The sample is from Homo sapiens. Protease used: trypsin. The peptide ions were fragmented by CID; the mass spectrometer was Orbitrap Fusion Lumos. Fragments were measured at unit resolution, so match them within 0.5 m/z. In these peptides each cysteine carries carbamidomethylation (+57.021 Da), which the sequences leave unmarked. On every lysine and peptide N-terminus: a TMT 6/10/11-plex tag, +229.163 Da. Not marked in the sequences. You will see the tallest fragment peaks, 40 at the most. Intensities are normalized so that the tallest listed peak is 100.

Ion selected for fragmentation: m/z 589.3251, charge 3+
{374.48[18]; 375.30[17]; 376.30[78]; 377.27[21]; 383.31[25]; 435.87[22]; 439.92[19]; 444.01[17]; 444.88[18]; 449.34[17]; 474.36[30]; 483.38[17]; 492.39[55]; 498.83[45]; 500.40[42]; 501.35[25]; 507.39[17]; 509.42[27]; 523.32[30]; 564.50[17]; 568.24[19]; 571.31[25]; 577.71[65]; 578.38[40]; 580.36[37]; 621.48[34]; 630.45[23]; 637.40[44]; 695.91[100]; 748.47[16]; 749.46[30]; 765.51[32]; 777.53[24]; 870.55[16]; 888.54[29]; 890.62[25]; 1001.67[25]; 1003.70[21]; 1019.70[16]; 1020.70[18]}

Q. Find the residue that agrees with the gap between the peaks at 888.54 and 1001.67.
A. Measured gap 113.13 versus residue mass 113.08: a match to leucine or isoleucine (L/I).

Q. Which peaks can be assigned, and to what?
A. 376.30 is y1, 523.32 is y2, 637.40 is y3, 765.51 is y4, 383.31 is y4^2, 439.92 is y5^2, 888.54 is b6, 444.88 is b6^2, 1001.67 is b7, 695.91 is b10^2, 748.47 is y4-17, 870.55 is b6-18, 435.87 is b6-18^2, 492.39 is b7-18^2, 377.27 is y1 M+1

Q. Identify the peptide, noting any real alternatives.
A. ITPDMTLQNM(ox)K (confidence 0.99)

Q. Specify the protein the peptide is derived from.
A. E3 SUMO-protein ligase RanBP2 (RANBP2, P49792), residues 2386 to 2396.

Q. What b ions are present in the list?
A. b6, b7 and b10.

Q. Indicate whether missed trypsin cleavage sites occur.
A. No, none.